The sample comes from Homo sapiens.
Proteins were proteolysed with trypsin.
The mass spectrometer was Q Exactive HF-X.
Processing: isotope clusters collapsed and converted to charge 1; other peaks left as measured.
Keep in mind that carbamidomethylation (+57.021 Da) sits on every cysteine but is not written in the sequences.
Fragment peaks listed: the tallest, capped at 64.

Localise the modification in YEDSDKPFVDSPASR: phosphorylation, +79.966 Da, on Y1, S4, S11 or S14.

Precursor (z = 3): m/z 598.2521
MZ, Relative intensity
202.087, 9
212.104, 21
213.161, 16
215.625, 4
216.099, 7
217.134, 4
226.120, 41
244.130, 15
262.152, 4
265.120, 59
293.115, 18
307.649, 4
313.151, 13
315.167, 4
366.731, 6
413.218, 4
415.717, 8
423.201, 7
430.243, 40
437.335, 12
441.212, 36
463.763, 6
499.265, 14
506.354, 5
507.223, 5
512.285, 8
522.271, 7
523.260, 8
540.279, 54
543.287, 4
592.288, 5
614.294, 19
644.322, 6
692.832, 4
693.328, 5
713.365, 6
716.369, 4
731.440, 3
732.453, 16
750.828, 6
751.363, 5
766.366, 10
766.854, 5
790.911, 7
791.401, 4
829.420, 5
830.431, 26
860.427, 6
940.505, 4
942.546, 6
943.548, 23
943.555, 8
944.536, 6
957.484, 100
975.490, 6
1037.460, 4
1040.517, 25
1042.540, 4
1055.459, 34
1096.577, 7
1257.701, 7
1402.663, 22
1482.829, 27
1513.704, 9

The modification resides on S11; written in full, YEDSDKPFVDS(+79.97)PASR. y4(2+) at 215.625, y2 at 262.152 and y4 at 430.243: consistent with S11, not with S14. A fit to y10(2+) at 592.288 and y9 at 1055.459 is obtained with S11 and not with S4. Take b2 at 293.115, y13(2+) at 750.828 and y9 at 1055.459: this evidence fits S11 and not Y1.

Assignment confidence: secure
Peak labels:
y2	262.152
y4	430.243
y4(2+)	215.625
y9	1055.459
y10(2+)	592.288
y13(2+)	750.828
b2	293.115
y4-17	413.218
y5-98	499.265
y6-98	614.294
y6-98(2+)	307.649
y7-98	713.365
y8-98	860.427
y9-98	957.484
y9-18	1037.460
y10-98(2+)	543.287
y12-98(2+)	644.322
y13-98	1402.663
y14-98(2+)	766.366
a2	265.120
int(DK)	244.130